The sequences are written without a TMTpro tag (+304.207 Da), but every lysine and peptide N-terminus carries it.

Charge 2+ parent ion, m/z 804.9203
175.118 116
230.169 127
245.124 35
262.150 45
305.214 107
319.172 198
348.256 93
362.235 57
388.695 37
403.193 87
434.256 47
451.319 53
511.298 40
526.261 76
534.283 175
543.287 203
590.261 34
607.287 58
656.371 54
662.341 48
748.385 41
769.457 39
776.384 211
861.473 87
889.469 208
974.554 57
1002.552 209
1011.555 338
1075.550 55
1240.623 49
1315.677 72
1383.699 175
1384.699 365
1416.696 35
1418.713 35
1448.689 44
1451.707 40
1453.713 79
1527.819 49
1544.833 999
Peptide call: GGDQNLLPTM[Oxidation]SR (secure)
Molecular formula: C60[13C]7H114N18[15N]2O23S
Intensity explained: 45%
Backbone bonds with an ion: 8 of 11
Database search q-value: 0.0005
From protein: GRB10-interacting GYF protein 1 (Gigyf1, Q99MR1)
Protein positions: 620-631
Protein's organism: Mus musculus
Residues the ladder does not order: G2-D3, P8-M10
Annotated peaks:
y1: 175.118
y2-NH3: 245.124
y2: 262.150
cleaved tag: 305.214
b1: 362.235
b3: 534.283
y5-CH4SO: 543.287
y5-NH3: 590.261
y5: 607.287
y6-CH4SO: 656.371
b4: 662.341
a5: 748.385
y7-CH4SO: 769.457
b5: 776.384
a6: 861.473
b6: 889.469
a7: 974.554
b7: 1002.552
y9-CH4SO: 1011.555
y9: 1075.550
b11-H2O: 1416.696

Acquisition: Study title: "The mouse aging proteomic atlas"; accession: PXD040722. The biological material was derived from Mus musculus. The proteins underwent trypsin digestion. The peptides were measured on Orbitrap Fusion Lumos.